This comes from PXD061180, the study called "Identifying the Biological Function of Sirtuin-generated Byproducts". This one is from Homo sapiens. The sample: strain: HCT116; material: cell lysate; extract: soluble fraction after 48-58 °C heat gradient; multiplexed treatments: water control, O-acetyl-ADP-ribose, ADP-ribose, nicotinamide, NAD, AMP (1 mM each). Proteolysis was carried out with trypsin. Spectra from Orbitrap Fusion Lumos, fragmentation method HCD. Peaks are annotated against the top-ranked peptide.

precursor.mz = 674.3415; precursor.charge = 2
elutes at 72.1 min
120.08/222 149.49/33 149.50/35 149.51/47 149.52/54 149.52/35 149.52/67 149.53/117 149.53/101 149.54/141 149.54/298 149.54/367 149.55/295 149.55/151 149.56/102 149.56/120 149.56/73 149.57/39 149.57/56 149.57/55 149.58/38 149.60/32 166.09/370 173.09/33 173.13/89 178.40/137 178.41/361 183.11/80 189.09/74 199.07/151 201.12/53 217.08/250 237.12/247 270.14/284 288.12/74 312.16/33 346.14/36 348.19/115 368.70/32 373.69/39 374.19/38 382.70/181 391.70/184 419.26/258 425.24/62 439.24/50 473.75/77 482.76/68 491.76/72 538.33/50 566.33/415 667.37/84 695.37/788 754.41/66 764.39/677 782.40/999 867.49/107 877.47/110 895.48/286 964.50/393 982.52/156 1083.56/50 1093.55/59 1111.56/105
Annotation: 120.08 [imm. F], 166.09 [y1], 173.13 [int. SL-CO], 183.11 [int. SL-H2O], 189.09 [int. ES-CO], 199.07 [int. ES-H2O], 201.12 [int. SL], 217.08 [int. ES], 237.12 [y2], 288.12 [int. SEA], 419.26 [b1], 538.33 [a2], 566.33 [b2], 667.37 [a3], 695.37 [b3], 754.41 [a4], 764.39 [b4-H2O], 782.40 [b4], 867.49 [a5], 877.47 [b5-H2O], 895.48 [b5], 964.50 [b6-H2O], 982.52 [b6], 1083.56 [a7], 1093.55 [b7-H2O], 1111.56 [b7]
Top candidate: [+304.2071]-NFESLSEAF
Conf.: 99%
Modifications: a TMTpro tag on the N-terminus
Chemical formula: C55[13C]7H91N11[15N]2O20
Matched intensity: 60%
Measured neutral mass: 1346.668 Da
Peptide ends: one end was not made by the enzyme
Residues whose order the peaks leave open: none